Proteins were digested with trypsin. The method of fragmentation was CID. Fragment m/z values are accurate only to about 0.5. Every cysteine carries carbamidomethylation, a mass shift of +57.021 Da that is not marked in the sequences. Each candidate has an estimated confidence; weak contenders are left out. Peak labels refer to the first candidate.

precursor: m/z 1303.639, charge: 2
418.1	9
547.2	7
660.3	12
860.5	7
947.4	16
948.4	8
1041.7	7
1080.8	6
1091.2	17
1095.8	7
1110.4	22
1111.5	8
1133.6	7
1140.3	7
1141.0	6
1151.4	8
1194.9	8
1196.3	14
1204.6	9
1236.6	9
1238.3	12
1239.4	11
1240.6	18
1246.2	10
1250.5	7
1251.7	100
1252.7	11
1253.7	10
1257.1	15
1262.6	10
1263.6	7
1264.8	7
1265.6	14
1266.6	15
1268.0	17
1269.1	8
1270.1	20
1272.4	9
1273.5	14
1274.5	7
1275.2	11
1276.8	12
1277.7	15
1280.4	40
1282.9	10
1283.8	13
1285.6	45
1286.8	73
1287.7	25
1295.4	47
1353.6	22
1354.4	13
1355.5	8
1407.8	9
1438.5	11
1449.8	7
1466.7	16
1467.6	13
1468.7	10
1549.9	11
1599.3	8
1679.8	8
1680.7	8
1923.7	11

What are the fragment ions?
m/z 1353.6: y11
m/z 1110.4: y9
m/z 1466.7: y12
m/z 947.4: y8
m/z 1354.4: y11 13C
m/z 1467.6: y12 13C
m/z 660.3: y5
m/z 1236.6: b11-17
m/z 418.1: y3
m/z 1111.5: y9 13C
m/z 1680.7: y14 13C
m/z 948.4: y8 13C
m/z 1679.8: y14
m/z 547.2: y4
m/z 860.5: y7
m/z 1041.7: b9
m/z 1449.8: y12-17

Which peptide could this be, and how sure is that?
#1 QAQVKENENVINEYSSILEDQR | 0.99

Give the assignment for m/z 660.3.
The ion observed at m/z 660.3 is y5. It represents the last 5 residues (LEDQR), charge 1+.